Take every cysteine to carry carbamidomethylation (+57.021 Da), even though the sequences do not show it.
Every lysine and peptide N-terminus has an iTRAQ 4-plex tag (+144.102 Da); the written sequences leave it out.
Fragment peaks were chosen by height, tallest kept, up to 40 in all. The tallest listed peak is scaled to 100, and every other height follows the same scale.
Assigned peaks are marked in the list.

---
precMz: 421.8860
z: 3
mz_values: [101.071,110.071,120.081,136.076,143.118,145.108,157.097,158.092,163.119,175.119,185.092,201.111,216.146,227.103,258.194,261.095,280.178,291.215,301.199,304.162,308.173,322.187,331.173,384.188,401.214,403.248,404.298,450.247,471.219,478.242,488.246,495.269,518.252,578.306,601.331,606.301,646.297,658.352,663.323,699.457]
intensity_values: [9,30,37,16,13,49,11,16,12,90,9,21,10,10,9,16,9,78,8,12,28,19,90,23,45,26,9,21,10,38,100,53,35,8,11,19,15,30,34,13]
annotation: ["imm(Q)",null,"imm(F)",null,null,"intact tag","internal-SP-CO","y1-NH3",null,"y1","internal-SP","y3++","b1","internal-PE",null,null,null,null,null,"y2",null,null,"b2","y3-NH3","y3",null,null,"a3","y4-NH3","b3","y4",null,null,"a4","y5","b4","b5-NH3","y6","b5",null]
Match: ADFQGISPER
How sure: confident, 99%
Mass error: -1.2 ppm
Share of listed intensity explained: 66%
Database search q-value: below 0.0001
Species: Mus musculus
Precursor neutral mass: 1262.636 Da
Order not shown by the fragments: none

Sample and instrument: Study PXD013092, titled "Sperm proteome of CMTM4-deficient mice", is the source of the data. Origin (species): Mus musculus. Sample conditions: material: sperm; itraq mix: Cmtm4 knockout and wild type. The peptides come from proteins digested with trypsin. Tandem mass spectra were obtained on Q Exactive.